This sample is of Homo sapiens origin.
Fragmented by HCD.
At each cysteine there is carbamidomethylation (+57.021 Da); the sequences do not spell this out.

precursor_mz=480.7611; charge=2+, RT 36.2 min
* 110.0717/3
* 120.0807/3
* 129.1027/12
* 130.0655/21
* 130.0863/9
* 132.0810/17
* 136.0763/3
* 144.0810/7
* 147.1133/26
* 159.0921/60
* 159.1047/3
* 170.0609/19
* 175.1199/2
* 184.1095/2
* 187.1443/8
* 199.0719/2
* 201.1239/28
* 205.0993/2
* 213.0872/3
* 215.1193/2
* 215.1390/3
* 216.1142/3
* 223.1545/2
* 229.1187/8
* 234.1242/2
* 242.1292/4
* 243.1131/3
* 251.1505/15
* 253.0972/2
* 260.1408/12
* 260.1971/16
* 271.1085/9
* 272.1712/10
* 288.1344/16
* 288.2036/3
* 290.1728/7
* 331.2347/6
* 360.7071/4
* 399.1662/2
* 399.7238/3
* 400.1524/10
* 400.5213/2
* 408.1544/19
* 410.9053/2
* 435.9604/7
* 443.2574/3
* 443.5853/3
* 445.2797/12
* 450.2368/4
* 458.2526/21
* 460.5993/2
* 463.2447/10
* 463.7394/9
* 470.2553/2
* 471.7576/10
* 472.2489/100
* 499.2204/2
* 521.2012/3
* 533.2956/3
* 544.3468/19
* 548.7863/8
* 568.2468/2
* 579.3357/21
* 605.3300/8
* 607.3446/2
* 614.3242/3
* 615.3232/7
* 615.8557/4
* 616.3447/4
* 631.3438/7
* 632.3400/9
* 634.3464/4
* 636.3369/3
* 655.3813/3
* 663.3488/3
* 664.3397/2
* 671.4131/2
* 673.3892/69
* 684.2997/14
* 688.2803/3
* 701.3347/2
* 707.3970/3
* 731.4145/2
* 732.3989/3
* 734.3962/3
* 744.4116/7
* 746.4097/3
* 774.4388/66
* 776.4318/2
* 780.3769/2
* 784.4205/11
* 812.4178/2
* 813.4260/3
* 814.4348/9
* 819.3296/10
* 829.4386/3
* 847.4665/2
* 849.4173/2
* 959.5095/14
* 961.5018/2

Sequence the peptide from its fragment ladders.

For precursor m/z 480.7611 and charge 2+: neutral mass 959.508 Da.

In the y series, reading runs from the C-terminus and begins at water plus a proton (19.018):
y1 147.1133: +128.0955 = K
y2 260.1971: +113.0838 = L/I
y3 331.2347: +71.0376 = A
y4 445.2797: +114.0450 = N
y5 544.3468: +99.0671 = V
y6 673.3892: +129.0424 = E
y7 774.4388: +101.0496 = T
Last y ion to whole peptide (MH+): 186.08 = W

We read the b series from the N-terminus, starting from a proton (1.007):
b2 288.1344: +287.1271 = maybe M + R, or T + W; order not shown
b? 701.3347: +413.2003 = a stretch of undetermined residues
Step from the last b ion to MH+ less water: 241.17 = maybe K + L/I; order not shown

Assigned peptide WTEVNALK, theoretical mass 959.508 Da. The steps do not tell L from I, so the letters chosen there are not shown by the ladders.

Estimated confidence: confident, 99%
Annotation: y1 = 147.1133; y2 = 260.1971; y3 = 331.2347; y4 = 445.2797; y5 = 544.3468; y6 = 673.3892; y7 = 774.4388; b2 = 288.1344; b6 = 701.3347; y1-H2O = 129.1027; y1-NH3 = 130.0863; y6-H2O = 655.3813; b3-H2O = 399.1662; b6-NH3 = 684.2997; a2 = 260.1408; prec-H2O++ = 471.7576; prec-NH3++ = 472.2489; internal-EV-CO = 201.1239; internal-EV = 229.1187; imm W = 159.0921